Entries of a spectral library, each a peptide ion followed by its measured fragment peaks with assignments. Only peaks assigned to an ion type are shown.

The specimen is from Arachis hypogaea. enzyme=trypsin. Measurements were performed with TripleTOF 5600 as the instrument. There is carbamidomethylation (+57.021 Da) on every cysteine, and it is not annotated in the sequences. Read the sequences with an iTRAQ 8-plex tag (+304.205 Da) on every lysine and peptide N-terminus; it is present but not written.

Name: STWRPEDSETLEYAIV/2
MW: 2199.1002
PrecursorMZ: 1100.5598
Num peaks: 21
136.08 10 Imm-Y
231.17 12 y2
392.25 10 b1
738.35 7 b10-H2O²⁺
747.37 24 b10²⁺
818.45 6 b4-NH3
859.43 7 b12-H2O²⁺
868.43 41 b12²⁺
940.94 10 b13-H2O²⁺
949.95 54 b13²⁺
985.49 57 b14²⁺
1006.51 8 y9-H2O
1061.57 7 b6
1091.55 16 parent-H2O²⁺
1176.60 12 b7
1392.66 9 b9
1588.80 13 b11-H2O
1606.78 20 b11
1898.94 75 b13
1969.91 100 b14
2083.05 50 b15
Probability: 99%

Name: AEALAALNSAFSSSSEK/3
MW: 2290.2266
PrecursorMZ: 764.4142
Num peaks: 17
305.21 26 tag ion
376.25 24 b1
451.32 100 y1
477.30 12 a2
505.29 40 b2
562.36 15 y2-H2O
576.33 74 b3
580.37 15 y2
689.41 24 b4
754.43 20 y4
760.45 38 b5
831.50 19 b6
841.47 22 y5
928.48 36 y6
1058.61 15 b8
1075.56 17 y7
1145.65 15 b9
Probability: 99%